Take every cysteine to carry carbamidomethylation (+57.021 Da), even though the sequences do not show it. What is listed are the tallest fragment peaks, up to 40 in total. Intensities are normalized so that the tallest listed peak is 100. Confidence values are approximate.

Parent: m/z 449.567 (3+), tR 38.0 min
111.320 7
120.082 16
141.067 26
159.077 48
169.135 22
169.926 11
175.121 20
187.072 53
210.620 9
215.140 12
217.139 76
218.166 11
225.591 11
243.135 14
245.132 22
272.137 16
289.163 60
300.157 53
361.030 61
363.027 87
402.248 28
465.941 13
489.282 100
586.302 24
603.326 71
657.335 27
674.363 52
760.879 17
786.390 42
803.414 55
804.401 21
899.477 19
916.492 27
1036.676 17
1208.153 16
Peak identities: 159.077 a2, 175.121 y1, 187.072 b2, 215.140 internal EL-CO, 217.139 internal LM-CO, 243.135 internal EL, 245.132 internal LM, 272.137 y2-NH3, 289.163 y2, 300.157 b3, 402.248 y3, 489.282 y4, 586.302 y5-NH3, 603.326 y5, 657.335 y6-NH3, 674.363 y6, 803.414 y7, 916.492 y8
Peptide: GELMLEANSINR
Posterior probability: 99%
Also possible: none
PTMs: none
Molecular formula: C55H95N17O20S
Explained intensity: 65%
Protein match: Kinesin-like protein KIF12 (KIF12, Q96FN5)
Residues: 277-288
Measured neutral mass: 1345.679 Da
Stretches of unproven order: G1-E2

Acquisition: Organism(s): Homo sapiens. Digestion was done with trypsin. Fragmentation mode: HCD.